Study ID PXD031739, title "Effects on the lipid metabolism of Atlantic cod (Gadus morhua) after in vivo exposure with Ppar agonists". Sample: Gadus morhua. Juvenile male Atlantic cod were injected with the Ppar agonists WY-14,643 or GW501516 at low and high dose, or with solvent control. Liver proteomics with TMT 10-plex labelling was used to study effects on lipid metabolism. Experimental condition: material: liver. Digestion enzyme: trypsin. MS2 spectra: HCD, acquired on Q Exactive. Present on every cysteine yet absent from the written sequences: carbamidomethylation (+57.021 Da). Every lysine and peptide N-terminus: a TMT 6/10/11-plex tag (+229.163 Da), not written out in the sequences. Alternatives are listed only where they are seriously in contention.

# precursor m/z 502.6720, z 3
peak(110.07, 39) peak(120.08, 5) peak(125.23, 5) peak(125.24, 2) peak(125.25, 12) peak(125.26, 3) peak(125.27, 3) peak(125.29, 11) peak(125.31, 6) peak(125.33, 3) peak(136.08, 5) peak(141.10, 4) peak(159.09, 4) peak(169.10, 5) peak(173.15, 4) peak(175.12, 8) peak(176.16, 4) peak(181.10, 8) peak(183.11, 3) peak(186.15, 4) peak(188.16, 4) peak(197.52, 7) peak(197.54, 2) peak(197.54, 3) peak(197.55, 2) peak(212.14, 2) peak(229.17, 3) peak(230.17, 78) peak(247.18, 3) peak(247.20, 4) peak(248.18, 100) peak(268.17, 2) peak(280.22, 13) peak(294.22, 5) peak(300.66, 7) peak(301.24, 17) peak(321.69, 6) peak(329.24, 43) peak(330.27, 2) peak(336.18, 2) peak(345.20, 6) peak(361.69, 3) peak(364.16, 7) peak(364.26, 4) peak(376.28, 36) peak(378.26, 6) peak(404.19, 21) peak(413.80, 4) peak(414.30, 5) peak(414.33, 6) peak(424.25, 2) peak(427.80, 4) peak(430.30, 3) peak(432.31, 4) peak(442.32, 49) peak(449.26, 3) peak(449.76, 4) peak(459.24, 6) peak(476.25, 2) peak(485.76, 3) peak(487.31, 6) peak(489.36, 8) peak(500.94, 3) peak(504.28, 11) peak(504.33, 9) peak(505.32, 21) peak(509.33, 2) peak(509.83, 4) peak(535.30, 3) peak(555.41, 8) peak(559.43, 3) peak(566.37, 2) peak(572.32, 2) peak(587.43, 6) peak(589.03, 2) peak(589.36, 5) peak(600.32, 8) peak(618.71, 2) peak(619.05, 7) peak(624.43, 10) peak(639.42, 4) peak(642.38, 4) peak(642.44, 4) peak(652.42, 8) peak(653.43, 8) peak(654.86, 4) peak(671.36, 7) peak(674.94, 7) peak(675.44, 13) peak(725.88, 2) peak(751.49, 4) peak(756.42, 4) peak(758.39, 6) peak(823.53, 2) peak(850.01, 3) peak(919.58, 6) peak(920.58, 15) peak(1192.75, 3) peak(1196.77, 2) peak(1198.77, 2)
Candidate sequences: {"KPAVYLK": "high"}
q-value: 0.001; Protein: Fumarylacetoacetate hydrolase domain containing 2A (fahd2a, A0A8C4ZH20); Residues: 293-299; Protein's organism: Gadus morhua; Precursor neutral mass: 1504.994 Da
Fragment matches:
376.28 → y1
489.36 → y2
652.42 → y3
751.49 → y4
919.58 → y6
587.43 → b1
294.22 → b1++
378.26 → b3++
427.80 → b4++
509.33 → b5++
559.43 → a1
136.08 → immonium Y
230.17 → intact tag